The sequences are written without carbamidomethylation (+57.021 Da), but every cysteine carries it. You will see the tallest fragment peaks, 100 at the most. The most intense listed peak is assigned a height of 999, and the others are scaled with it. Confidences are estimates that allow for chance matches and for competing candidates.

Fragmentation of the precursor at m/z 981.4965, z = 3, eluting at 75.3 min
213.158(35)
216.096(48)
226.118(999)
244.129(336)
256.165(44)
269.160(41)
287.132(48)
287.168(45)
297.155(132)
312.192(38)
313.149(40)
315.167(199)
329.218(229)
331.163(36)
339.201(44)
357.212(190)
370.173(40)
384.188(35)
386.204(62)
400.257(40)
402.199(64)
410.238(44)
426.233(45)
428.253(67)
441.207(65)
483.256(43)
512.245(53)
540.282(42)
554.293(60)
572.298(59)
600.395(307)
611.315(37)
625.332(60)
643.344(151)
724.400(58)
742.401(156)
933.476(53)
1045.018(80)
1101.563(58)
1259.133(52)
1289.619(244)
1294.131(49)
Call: ATAIASGAVIGPDTTLVDCEVGEDAVVRR
Certainty: probable
Formula: C123H208N36O45S; Calculated monoisotopic mass: 2941.4815 Da; Precursor mass error: -4.7 ppm; Share of listed intensity explained: 75%; Bond coverage: 8 of 28; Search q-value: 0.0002; Measured neutral mass: 2941.468 Da
Ion assignments: 600.40 y5, 1289.62 y11, 244.13 b3, 357.21 b4, 428.25 b5, 572.30 b7, 643.34 b8, 742.40 b9, 226.12 b3-H2O, 339.20 b4-H2O, 410.24 b5-H2O, 554.29 b7-H2O, 625.33 b8-H2O, 724.40 b9-H2O, 329.22 a4, 400.26 a5, 213.16 internal-VI, 216.10 internal-ASG, 256.17 internal-AIA, 287.13 internal-ASGA, 315.17 internal-SGAV

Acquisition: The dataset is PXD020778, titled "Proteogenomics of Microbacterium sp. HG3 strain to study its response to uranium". The sample analysed here came from Microbacterium sp. Conditions of this sample: strain: HG3. The proteins had been digested by trypsin. The instrument in this experiment was Q Exactive HF.